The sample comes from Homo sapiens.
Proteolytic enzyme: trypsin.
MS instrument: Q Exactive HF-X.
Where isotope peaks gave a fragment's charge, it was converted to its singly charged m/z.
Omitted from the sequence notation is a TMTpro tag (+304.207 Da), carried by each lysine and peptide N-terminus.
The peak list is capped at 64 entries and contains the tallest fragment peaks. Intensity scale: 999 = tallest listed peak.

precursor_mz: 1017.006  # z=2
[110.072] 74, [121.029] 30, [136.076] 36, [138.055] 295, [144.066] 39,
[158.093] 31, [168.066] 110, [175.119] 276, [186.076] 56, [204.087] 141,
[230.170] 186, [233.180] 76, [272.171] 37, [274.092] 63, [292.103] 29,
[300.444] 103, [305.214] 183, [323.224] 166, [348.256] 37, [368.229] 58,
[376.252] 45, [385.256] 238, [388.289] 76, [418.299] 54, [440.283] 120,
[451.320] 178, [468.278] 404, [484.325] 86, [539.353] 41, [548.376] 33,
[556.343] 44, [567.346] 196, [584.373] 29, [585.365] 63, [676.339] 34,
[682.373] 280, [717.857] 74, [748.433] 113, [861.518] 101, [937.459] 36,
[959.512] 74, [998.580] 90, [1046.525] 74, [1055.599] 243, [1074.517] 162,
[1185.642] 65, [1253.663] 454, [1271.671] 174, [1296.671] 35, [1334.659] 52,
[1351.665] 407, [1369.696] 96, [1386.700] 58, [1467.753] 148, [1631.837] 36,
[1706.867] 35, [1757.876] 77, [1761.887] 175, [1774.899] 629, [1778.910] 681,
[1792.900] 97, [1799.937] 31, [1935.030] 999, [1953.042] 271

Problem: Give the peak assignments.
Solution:
* 175.119 = y1 +R
* 385.256 = y3 +PI
* 484.325 = y4 +V
* 748.433 = y6 +YT
* 861.518 = y7 +L
* 998.580 = y8 +H
* 1055.599 = y9 +G
* 468.278 = b1 +Y
* 567.346 = b2 +V
* 682.373 = b3 +D
* 158.093 = y1-NH3
* 368.229 = y3-NH3
* 1253.663 = y11-H3PO4
* 1467.753 = y13-H3PO4
* 937.459 = b6-H3PO4
* 1074.517 = b7-H3PO4
* 440.283 = a1
* 539.353 = a2
* 110.072 = immonium H
* 136.076 = immonium Y
* 305.214 = cleaved tag

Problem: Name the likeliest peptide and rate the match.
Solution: {"YVDS[Phospho]EGHLYTVPIR": "near certain, 99%"}

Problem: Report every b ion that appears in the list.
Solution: b1, b2 and b3.

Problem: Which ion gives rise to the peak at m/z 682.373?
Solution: That peak, m/z 682.373, is b3: the first 3 residues (YVD), charge 1+.